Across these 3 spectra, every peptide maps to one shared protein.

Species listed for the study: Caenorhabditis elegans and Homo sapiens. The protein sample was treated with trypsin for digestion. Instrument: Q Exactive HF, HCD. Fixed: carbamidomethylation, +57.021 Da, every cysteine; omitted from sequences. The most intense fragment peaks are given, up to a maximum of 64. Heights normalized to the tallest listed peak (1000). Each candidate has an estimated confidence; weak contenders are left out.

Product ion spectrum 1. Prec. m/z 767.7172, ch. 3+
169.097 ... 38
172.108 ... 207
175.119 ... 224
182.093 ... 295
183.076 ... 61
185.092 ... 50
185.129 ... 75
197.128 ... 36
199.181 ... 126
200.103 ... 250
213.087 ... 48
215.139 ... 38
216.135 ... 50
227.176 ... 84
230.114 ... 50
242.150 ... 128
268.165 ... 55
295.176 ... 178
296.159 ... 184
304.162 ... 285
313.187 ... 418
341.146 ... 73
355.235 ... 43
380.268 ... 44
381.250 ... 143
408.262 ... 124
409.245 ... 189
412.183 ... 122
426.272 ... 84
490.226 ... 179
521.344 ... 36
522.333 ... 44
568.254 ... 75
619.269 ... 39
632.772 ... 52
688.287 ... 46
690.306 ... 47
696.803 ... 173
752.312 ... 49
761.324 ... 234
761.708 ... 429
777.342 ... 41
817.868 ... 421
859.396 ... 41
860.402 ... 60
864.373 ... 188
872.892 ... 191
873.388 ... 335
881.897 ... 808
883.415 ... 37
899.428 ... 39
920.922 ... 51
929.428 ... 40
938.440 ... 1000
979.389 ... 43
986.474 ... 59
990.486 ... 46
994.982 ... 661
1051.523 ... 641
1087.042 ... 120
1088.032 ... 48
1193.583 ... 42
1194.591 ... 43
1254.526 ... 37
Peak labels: 175.119 = y1, 304.162 = y2, 490.226 = y4, 619.269 = y5, 690.306 = y6, 777.342 = y7, 864.373 = y8, 979.389 = y9, 568.254 = y10^2+, 632.772 = y11^2+, 696.803 = y12^2+, 761.324 = y13^2+, 817.868 = y14^2+, 881.897 = y15^2+, 938.440 = y16^2+, 994.982 = y17^2+, 1051.523 = y18^2+, 1087.042 = y19^2+, 200.103 = b2, 313.187 = b3, 426.272 = b4, 688.287 = y12-NH3^2+, 872.892 = y15-H2O^2+, 873.388 = y15-NH3^2+, 929.428 = y16-H2O^2+, 986.474 = y17-NH3^2+, 182.093 = b2-H2O, 183.076 = b2-NH3, 295.176 = b3-H2O, 296.159 = b3-NH3, 408.262 = b4-H2O, 409.245 = b4-NH3, 521.344 = b5-H2O, 522.333 = b5-NH3, 990.486 = b18-H2O^2+, 172.108 = a2, 761.708 = precursor-H2O^3+, 185.129 = int AL, 199.181 = int LL-CO, 227.176 = int LL, 242.150 = int IQ, 355.235 = int LIQ
Likeliest peptide: QALLIQLEQERDSSAEGEER
P(correct): 99%

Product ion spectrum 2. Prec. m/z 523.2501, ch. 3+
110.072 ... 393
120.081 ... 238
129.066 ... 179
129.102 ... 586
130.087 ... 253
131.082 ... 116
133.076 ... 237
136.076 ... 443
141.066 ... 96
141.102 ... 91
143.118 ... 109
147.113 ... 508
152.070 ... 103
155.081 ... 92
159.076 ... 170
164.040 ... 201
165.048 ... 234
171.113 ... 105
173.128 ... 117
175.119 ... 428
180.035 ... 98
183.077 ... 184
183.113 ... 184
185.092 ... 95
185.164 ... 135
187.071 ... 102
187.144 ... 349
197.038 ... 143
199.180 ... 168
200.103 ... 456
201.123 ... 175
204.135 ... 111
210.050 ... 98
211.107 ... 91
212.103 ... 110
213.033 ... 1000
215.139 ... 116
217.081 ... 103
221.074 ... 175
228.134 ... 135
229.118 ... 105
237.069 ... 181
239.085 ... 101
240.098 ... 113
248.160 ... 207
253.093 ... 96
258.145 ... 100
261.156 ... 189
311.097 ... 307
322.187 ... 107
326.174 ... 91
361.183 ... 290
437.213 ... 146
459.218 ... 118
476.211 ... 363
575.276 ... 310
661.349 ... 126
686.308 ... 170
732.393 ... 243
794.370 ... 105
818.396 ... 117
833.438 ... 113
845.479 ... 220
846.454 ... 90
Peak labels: 175.119 = y1, 361.183 = y3, 476.211 = y4, 575.276 = y5, 322.187 = b3, 437.213 = b4, 794.370 = b7, 686.308 = y6-NH3, 110.072 = H immonium
Likeliest peptide: LAHDLEDAQVDADR
P(correct): 99%

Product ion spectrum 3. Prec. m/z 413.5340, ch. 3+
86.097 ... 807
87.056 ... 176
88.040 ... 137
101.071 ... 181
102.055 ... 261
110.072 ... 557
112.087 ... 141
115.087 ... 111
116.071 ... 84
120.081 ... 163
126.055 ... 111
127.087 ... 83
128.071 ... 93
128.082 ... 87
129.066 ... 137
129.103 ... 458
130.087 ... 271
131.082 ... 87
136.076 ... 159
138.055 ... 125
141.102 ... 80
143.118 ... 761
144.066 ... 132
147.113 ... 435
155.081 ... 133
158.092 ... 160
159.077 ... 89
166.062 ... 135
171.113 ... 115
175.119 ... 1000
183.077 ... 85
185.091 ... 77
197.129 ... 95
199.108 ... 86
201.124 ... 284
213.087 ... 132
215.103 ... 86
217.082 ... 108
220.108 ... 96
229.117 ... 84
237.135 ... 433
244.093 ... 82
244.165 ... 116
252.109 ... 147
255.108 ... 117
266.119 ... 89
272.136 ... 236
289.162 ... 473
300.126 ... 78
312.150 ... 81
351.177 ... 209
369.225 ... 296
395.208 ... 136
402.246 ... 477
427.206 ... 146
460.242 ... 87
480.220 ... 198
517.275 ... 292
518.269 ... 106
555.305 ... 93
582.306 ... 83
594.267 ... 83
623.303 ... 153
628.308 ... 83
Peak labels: 175.119 = y1, 289.162 = y2, 402.246 = y3, 517.275 = y4, 237.135 = b2, 351.177 = b3, 480.220 = b4, 594.267 = b5, 158.092 = y1-NH3, 272.136 = y2-NH3, 628.308 = y5-NH3, 86.097 = L/I immonium, 87.056 = N immonium, 88.040 = D immonium, 101.071 = Q immonium, 102.055 = E immonium, 110.072 = H immonium, 112.087 = R-NH3 immonium
Likeliest peptide: VHNENQDLNR
P(correct): 99%

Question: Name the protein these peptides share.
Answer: MYOsin heavy chain structural genes (myo-5, Q21000, Caenorhabditis elegans).